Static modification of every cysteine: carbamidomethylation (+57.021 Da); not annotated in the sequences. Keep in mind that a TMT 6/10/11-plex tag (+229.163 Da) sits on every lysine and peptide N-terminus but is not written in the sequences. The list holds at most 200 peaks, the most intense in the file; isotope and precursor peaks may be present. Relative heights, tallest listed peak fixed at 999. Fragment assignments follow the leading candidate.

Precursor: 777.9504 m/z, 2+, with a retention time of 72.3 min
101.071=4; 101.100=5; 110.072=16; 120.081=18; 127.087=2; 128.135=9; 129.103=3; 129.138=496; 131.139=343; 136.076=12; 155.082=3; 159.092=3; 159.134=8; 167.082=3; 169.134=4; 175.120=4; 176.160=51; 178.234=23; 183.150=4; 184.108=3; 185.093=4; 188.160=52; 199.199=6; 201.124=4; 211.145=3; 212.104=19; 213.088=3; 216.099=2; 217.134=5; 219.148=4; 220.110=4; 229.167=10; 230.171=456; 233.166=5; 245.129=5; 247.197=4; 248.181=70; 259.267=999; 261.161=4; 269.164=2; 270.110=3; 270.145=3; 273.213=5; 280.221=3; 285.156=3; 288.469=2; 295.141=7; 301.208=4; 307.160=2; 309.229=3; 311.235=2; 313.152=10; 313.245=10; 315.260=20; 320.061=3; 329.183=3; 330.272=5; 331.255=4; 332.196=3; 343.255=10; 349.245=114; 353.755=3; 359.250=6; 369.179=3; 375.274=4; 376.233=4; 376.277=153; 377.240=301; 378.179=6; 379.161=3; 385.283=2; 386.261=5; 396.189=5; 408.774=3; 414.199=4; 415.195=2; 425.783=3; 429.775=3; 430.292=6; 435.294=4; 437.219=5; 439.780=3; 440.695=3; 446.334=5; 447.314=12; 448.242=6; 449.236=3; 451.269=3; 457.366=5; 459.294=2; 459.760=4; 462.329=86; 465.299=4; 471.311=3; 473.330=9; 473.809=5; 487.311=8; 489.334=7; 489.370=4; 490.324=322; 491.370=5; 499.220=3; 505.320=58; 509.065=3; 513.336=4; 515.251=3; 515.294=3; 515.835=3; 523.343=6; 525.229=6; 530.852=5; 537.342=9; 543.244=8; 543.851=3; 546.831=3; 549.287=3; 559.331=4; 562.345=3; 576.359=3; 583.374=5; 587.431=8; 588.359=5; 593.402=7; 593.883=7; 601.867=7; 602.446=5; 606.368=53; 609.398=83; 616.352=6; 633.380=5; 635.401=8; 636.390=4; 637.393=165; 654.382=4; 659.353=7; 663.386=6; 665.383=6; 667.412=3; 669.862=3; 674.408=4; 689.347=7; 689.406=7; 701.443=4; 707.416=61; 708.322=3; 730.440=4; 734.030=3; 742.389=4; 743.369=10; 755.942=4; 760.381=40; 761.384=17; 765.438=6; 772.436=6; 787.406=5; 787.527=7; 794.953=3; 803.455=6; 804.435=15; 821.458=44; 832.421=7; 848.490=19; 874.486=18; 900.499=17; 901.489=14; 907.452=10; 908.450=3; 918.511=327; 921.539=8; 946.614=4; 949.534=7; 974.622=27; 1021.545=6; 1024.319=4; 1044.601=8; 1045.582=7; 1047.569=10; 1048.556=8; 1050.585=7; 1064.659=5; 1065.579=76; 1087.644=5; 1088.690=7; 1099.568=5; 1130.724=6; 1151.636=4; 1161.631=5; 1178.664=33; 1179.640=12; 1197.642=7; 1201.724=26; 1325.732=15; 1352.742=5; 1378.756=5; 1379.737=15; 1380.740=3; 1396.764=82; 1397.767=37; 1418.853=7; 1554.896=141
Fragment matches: 120.081 -> Imm-F, 128.135 -> tag reporter, 129.138 -> tag reporter, 131.139 -> tag reporter, 184.108 -> int. PN-CO, 212.104 -> int. PN, 216.099 -> int. NT, 217.134 -> int. FP-CO, 230.171 -> tag ion, 233.166 -> int. LF-CO, 245.129 -> int. FP, 261.161 -> int. LF, 295.141 -> int. PNT-H2O, 313.152 -> int. PNT, 349.245 -> a1, 359.250 -> y1-NH3, 376.277 -> y1, 377.240 -> b1, 414.199 -> int. PNTT, 459.760 -> y6++, 462.329 -> a2, 487.311 -> y2-H2O, 490.324 -> b2, 505.320 -> y2, 543.244 -> int. PNTTE, 588.359 -> y3-H2O, 606.368 -> y3, 609.398 -> a3, 637.393 -> b3, 689.406 -> y4-H2O, 707.416 -> y4, 803.455 -> y5-H2O, 804.435 -> y5-NH3, 821.458 -> y5, 848.490 -> b5, 900.499 -> y6-H2O, 901.489 -> y6-NH3, 918.511 -> y6, 921.539 -> a6, 949.534 -> b6, 1047.569 -> y7-H2O, 1048.556 -> y7-NH3, 1050.585 -> b7, 1065.579 -> y7, 1178.664 -> y8, 1554.896 -> precursor
Best candidate: FLFPNTTEK - confident, 99%
Modifications: only the fixed ones
Molecular formula: C68[13C]8H117N13[15N]2O19
Calculated monoisotopic mass: 1553.8859 Da
Backbone bonds with an ion: 8 of 8
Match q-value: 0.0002
Protein match: Bifunctional oligoribonuclease and PAP phosphatase NrnA (nrnA, O34600)
Residues: 160-168
Residues whose order the peaks leave open: none

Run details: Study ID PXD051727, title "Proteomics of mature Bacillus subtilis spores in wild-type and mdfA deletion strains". Sample: Bacillus subtilis PY79. Experimental condition: strain: PY79; material: mature spores; extract: high pH reversed-phase peptide fraction; fraction: 7. The digesting enzyme was trypsin. Source instrument: Orbitrap Fusion.